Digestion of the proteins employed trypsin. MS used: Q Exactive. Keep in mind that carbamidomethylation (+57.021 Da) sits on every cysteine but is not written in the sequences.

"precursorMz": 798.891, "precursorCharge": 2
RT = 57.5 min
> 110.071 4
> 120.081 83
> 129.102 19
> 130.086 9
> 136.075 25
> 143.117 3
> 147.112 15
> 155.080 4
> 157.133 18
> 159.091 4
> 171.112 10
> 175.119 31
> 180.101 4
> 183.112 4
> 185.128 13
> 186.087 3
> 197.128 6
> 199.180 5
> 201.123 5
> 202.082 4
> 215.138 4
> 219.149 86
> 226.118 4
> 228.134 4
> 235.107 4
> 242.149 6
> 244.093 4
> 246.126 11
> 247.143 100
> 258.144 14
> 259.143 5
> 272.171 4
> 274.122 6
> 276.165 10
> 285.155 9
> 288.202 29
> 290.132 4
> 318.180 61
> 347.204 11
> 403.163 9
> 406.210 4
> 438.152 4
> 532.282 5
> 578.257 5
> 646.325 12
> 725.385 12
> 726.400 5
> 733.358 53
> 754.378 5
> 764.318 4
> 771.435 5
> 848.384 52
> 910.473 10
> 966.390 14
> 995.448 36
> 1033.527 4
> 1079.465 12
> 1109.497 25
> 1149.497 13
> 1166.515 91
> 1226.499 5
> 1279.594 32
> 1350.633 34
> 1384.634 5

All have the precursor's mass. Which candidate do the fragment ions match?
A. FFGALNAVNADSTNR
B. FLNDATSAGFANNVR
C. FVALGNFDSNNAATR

Candidate C: FVALGNFDSNNAATR.

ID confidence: 0.99
Annotation: 120.081 -> imm F | 143.117 -> int(VA-CO) | 157.133 -> int(AL-CO) | 171.112 -> int(VA) | 175.119 -> y1 | 185.128 -> int(AL) | 186.087 -> int(NA) | 202.082 -> int(SN) | 219.149 -> a2 | 242.149 -> int(ALG) | 247.143 -> b2 | 259.143 -> y2-NH3 | 276.165 -> y2 | 285.155 -> int(LGN) | 318.180 -> b3 | 347.204 -> y3 | 532.282 -> y5 | 646.325 -> y6 | 733.358 -> y7 | 848.384 -> y8 | 995.448 -> y9 | 1109.497 -> y10 | 1149.497 -> y11-NH3 | 1166.515 -> y11 | 1279.594 -> y12 | 1350.633 -> y13